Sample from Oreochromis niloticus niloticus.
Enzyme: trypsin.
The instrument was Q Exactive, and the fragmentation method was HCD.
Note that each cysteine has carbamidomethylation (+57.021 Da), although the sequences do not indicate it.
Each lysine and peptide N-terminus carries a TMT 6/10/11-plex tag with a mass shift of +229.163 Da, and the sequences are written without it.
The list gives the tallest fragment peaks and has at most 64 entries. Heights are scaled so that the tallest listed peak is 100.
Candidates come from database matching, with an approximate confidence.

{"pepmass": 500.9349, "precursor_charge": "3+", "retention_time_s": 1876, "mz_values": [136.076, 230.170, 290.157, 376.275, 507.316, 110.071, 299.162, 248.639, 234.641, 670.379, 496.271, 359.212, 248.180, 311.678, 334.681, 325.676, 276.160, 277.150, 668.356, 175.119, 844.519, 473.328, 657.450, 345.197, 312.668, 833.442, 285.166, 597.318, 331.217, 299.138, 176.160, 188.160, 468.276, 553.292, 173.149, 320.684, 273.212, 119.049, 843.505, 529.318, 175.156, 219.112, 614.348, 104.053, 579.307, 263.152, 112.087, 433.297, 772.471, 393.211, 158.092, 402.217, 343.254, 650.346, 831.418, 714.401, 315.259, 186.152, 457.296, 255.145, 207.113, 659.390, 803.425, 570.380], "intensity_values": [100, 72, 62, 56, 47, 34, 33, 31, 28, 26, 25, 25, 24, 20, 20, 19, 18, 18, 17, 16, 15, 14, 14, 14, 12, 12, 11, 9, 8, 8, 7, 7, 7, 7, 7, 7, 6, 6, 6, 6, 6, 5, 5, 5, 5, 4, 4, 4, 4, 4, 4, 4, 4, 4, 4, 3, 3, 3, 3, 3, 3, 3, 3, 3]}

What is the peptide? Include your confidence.
- EHTAYYMK (very high, 99%)

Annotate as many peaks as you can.
104.053 Imm-M, 110.071 Imm-H, 136.076 Imm-Y, 230.170 intact tag, 248.639 b2^2, 290.157 b3-H2O^2, 299.162 b3^2, 325.676 b4-H2O^2, 331.217 a1, 334.681 b4^2, 359.212 b1, 376.275 y1, 468.276 a2, 496.271 b2, 507.316 y2, 579.307 b3-H2O, 597.318 b3, 650.346 b4-H2O, 668.356 b4, 670.379 y3, 803.425 a5, 831.418 b5, 833.442 y4

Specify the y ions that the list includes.
y1, y2, y3 and y4.

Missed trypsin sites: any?
No.

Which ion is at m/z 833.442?
Peak at m/z 833.442, assigned y4: the last 4 residues (YYMK), charge 1+.